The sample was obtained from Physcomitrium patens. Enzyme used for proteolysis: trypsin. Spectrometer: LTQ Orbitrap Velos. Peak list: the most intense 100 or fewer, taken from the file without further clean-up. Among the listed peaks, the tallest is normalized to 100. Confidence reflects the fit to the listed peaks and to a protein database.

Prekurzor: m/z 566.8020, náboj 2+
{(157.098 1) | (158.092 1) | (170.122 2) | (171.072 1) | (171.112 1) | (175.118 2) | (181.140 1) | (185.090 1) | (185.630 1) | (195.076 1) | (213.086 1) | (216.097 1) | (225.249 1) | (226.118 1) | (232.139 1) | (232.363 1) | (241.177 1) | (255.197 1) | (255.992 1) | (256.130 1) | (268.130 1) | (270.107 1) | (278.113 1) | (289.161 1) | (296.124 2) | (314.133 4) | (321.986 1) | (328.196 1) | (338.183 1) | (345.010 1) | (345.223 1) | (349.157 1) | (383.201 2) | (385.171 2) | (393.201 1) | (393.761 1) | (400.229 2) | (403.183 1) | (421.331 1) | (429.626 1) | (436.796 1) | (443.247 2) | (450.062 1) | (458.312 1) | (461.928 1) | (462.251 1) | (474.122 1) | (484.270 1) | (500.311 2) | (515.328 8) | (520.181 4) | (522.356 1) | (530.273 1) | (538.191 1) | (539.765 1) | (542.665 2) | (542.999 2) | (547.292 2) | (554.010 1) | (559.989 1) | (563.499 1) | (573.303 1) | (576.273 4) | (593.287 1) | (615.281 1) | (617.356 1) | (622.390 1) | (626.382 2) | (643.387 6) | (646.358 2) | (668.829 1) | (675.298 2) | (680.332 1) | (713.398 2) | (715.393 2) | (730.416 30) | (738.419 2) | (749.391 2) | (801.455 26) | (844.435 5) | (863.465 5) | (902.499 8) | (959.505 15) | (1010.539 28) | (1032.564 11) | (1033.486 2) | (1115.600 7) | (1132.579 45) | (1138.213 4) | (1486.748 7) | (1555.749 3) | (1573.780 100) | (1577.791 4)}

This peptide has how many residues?
A total of 11 residues.

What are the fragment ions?
  730.416 y7
  801.455 y8
  515.328 y5
  902.499 y9
  643.387 y6
  314.133 b3-H2O
  675.298 b7
  385.171 b4-H2O
  713.398 y7-NH3
  443.247 y9-NH3++
  175.118 y1
  345.223 y3
  232.139 y2
  403.183 b4
  458.312 y4
  213.086 b2-H2O
  328.196 y3-NH3
  158.092 y1-NH3

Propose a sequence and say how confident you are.
[Acetyl]-STTASQGLLGR - 0.99

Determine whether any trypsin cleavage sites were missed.
No missed cleavages.